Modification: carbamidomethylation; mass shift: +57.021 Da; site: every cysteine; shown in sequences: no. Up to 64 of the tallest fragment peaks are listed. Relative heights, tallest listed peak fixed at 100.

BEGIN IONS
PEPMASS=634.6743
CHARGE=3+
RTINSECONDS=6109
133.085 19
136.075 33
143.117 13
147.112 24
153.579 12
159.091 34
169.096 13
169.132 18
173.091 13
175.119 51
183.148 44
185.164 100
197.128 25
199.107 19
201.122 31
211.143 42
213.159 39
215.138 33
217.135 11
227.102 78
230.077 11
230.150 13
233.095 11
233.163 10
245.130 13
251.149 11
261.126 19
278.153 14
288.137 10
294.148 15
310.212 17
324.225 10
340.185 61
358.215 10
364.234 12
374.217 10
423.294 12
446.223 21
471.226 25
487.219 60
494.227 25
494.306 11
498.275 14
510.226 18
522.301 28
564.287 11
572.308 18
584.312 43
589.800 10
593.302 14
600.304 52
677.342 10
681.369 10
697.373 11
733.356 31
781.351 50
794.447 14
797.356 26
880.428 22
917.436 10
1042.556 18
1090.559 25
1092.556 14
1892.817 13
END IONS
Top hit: IVPEIM[+15.9949]IPLVGMVSEMK, probability 0.99
Modifications: oxidation on M6
Mass error: -3.4 ppm
Share of listed intensity explained: 39%
Bond coverage: 9 of 16
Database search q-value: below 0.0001
Protein: Pyruvate, phosphate dikinase (ppdK, A0A0K2GF53)
Position in protein: 724-740
Identified fragments: y1 (147.112), y2 (278.153), y4 (494.227), y5 (593.302), y7 (781.351), y8 (880.428), y10 (1090.559), b2 (213.159), b3 (310.212), y2-NH3 (261.126), b6-H2O (681.369), b7-H2O (794.447), a2 (185.164), int VGM (288.137), int IPL (324.225), int PEI (340.185), int IPLV (423.294), int PEIM[+15.9949] (487.219), int PLVGM (498.275), int PEIM[+15.9949]I (600.304)

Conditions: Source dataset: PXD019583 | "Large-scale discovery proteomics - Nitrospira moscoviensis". The sample originates from Nitrospira moscoviensis. Enzyme: trypsin. The measurements were made on Q Exactive.